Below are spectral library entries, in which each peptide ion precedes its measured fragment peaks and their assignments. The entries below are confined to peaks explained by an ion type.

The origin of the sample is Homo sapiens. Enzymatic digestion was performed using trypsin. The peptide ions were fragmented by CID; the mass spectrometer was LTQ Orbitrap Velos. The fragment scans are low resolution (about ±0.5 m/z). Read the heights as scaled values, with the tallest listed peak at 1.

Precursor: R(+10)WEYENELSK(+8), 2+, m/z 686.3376
355.14=0.309 = y3
598.41=0.190 = y5
645.26=0.263 = b4
774.38=0.514 = b5
888.35=0.276 = b6
999.38=0.151 = b7-18
1017.37=1.000 = b7
1018.42=0.523 = b7 13C
1019.42=0.182 = y8
1130.39=0.527 = b8
1131.47=0.444 = b8 13C
1199.45=0.203 = b9-18
1200.54=0.140 = b9-18 13C
1217.49=0.237 = b9
1218.59=0.200 = b9 13C
Probability correct: 0.99

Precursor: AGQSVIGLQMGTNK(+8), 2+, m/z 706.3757
240.17=0.040 = b3-17
353.23=0.074 = y3-17
370.28=0.063 = y3
425.28=0.137 = b5-18
427.27=0.127 = y4
443.27=0.101 = b5
538.24=0.115 = b6-18
540.18=0.064 = y5-18
556.27=0.084 = b6
558.26=0.253 = y5
559.28=0.057 = y5 13C
596.24=0.044 = b7-17
613.42=0.048 = b7
633.49=0.113 = y12-18(2+)
642.52=0.063 = y12(2+)
668.30=0.123 = y6-18
669.30=0.227 = y6-17
670.41=0.100 = y6-17 13C
799.43=0.162 = y7
800.51=0.075 = y7 13C
838.46=0.046 = y8-18
854.57=0.084 = b9
856.43=1.000 = y8
857.42=0.370 = y8 13C
951.46=0.052 = y9-18
968.54=0.068 = b10-17
969.51=0.958 = y9
970.51=0.405 = y9 13C
985.51=0.052 = b10
1042.48=0.067 = b11
1043.57=0.044 = b11 13C
1068.58=0.099 = y10
1155.57=0.090 = y11
Probability correct: 0.99

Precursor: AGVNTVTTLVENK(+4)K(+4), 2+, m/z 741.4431
397.30=0.119 = y3
425.33=0.058 = b5-18
426.27=0.058 = b5-17
443.34=0.048 = b5
508.23=0.100 = y4-18
524.21=0.155 = b6-18
526.24=0.181 = y4
527.33=0.070 = y4 13C
607.29=0.053 = y5-18
608.38=0.057 = y5-17
619.08=0.140 = y11-18(2+)
625.40=0.315 = y5
626.37=0.126 = y5 13C
643.31=0.045 = b7
677.57=0.111 = y12(2+)
706.13=0.127 = y13(2+)
821.50=0.045 = y7-18
822.43=0.057 = y7-17
839.50=0.403 = y7
840.51=0.166 = y7 13C
922.50=0.075 = y8-18
938.54=0.047 = b10-18
939.55=0.076 = b10-17
940.56=1.000 = y8
941.54=0.528 = y8 13C
1022.59=0.045 = y9-17
1039.56=0.359 = y9
1040.61=0.226 = y9 13C
1140.64=0.152 = y10
1141.64=0.117 = y10 13C
1237.72=0.047 = y11-17
1254.67=0.072 = y11
Probability correct: 0.99